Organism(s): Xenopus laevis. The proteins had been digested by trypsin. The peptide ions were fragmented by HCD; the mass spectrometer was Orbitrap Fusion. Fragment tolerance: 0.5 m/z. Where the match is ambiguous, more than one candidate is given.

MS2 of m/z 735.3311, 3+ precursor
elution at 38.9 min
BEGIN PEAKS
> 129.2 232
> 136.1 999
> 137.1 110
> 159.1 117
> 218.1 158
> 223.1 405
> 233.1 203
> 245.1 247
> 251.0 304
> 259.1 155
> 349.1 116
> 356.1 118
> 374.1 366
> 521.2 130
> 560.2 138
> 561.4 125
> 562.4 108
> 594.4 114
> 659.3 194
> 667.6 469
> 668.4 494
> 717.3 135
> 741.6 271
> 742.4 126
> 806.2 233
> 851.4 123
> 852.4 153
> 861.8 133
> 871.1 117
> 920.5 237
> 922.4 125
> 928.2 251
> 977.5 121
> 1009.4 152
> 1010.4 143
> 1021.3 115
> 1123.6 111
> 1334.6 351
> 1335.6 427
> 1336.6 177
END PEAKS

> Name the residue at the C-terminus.
Lysine, K.

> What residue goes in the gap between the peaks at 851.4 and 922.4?
The gap comes to 71.0. The residue that fits is alanine (A), residue mass 71.0.

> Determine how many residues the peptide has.
It contains 19 residues.

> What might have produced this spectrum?
YSVDEEFPDLSAHNNHMAK (confidence 99%)

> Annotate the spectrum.
- y2, 218.1
- y3, 349.1
- y7, 851.4
- y8, 922.4
- y9, 1009.4
- y12, 1334.6
- y12(2+), 667.6
- y13(2+), 741.6
- y14(2+), 806.2
- y17(2+), 977.5
- y18(2+), 1021.3
- b2, 251.0
- b5, 594.4
- y1-H2O, 129.2
- b7-H2O, 852.4
- b12-H2O, 1335.6
- a2, 223.1
- b2-H2O or b4(2+), 233.1
- y16(2+) or b16(2+), 928.2
- imm Y, 136.1
- b12-H2O M+1, 1336.6

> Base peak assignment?
m/z 136.1 corresponds to imm Y, i.e. the immonium ion of tyrosine.

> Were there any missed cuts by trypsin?
Zero.

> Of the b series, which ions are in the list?
b2 and b5.

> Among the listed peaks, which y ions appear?
y2, y3, y7, y8, y9, y12, y13, y14, y17 and y18.